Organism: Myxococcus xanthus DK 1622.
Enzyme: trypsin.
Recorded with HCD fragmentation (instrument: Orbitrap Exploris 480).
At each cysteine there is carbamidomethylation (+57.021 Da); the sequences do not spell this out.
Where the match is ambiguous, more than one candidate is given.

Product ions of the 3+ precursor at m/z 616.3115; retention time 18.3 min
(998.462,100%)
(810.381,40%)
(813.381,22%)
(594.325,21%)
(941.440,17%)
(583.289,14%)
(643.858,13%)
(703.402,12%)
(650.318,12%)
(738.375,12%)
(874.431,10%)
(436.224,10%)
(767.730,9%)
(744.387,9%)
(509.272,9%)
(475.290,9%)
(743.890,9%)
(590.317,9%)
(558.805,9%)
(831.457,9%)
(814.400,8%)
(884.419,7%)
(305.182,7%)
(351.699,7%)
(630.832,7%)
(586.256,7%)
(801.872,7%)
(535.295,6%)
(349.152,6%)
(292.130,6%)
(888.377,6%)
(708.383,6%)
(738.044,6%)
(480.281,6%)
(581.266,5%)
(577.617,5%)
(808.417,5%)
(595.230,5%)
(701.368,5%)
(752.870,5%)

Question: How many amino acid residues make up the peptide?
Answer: 15 amino acid residues.

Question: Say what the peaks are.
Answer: 475.290 (y4) | 480.281 (y8++) | 583.289 (y14+++) | 590.317 (y5) | 630.832 (y10++) | 703.402 (y6) | 752.870 (y12++) | 801.872 (y13-NH3++) | 810.381 (y13++) | 831.457 (y7) | 874.431 (y14++) | 888.377 (b7) | 998.462 (b8-H2O)

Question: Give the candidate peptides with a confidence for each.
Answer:
#1 VKDEDWDKQLDTNLK: very strong
Likely co-fragmented peptide: AYGGAYDVMASK/2 at m/z 616.78, with 292.130 (b3) | 305.182 (y3) | 349.152 (b4) | 436.224 (y4) | 535.295 (y5) | 650.318 (y6) | 813.381 (y7) | 884.419 (y8) | 941.440 (y9)